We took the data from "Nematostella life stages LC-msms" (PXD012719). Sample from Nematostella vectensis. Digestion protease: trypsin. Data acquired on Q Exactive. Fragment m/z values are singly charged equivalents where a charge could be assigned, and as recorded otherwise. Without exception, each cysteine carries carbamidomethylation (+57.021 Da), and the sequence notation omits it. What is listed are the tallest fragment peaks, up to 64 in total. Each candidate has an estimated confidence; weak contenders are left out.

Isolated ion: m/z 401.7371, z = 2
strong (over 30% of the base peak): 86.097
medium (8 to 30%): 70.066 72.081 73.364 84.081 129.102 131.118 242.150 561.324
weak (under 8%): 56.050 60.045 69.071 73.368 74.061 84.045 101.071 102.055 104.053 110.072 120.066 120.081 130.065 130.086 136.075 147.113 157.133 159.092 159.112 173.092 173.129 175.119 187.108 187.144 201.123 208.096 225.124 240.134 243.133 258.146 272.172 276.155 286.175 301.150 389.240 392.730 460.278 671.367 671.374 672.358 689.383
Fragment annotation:
147.113 → y1
276.155 → y2
389.240 → y3
460.278 → y4
561.324 → y5
689.383 → y6
242.150 → b2
129.102 → y1-H2O
130.086 → y1-NH3
258.146 → y2-H2O
671.374 → y6-H2O
672.358 → y6-NH3
225.124 → b2-NH3
392.730 → precursor-H2O++
173.092 → internal-TA
243.133 → internal-IE
286.175 → internal-TAI
301.150 → internal-QTA
74.061 → immonium T
84.045 → immonium E-H2O
84.081 → immonium K-NH3
86.097 → immonium L/I
101.071 → immonium Q
102.055 → immonium E
Best candidate: IQTAIEK
Match confidence: very high
Modifications: none; Elemental formula: C35H63N9O12; Backbone bonds with an ion: 6 of 6; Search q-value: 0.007; Protein: Enolase (NEMVEDRAFT_v1g229475, A7S5Z0); Position in protein: 329-335; Precursor neutral mass: 801.460 Da; Stretches of unproven order: none